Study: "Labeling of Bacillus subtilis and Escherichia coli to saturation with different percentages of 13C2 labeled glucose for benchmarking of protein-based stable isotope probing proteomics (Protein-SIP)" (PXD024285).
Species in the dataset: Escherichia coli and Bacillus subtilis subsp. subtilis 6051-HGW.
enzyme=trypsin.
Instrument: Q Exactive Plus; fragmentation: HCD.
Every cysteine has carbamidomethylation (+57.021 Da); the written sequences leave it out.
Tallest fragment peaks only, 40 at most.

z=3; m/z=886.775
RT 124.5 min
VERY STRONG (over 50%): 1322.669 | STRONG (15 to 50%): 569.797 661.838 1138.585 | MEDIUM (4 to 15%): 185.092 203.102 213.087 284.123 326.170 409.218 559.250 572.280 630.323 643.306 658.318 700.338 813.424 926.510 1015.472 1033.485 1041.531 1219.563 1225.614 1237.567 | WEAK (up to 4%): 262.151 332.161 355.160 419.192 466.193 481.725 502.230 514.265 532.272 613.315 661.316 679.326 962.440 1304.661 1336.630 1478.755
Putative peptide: TTFSLEPDAAFGVPSPDLIQYFSR [confident, 99%]
PTMs: none
Calculated mass: 2657.3013 Da
Intensity explained: 93%
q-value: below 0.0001
Organism: Escherichia coli
Precursor neutral mass: 2657.303 Da
Order not fixed by the main ion series: F3-E6, P7-A9, S23-R24
What each peak is: 185.09 b2-H2O+, 203.10 b2+, 213.09 PD internal, 262.15 y2+, 284.12 PDA internal, 326.17 PDL internal, 332.16 b3-H2O+, 355.16 PDAA internal, 409.22 y3+, 419.19 b4-H2O+, 502.23 PDAAF internal, 532.27 b5-H2O+, 559.25 PDAAFG internal, 569.80 y9++, 572.28 y4+, 613.32 y10++, 661.32 b6-H2O+, 661.84 y11++, 679.33 b6+, 700.34 y5+, 813.42 y6+, 926.51 y7+, 962.44 b9+, 1015.47 b10-H2O+, 1033.49 b10+, 1041.53 y8+, 1138.59 y9+, 1219.56 b12-H2O+, 1225.61 y10+, 1237.57 b12+, 1304.66 y11-H2O+, 1322.67 y11+, 1336.63 b13+, 1478.76 y13+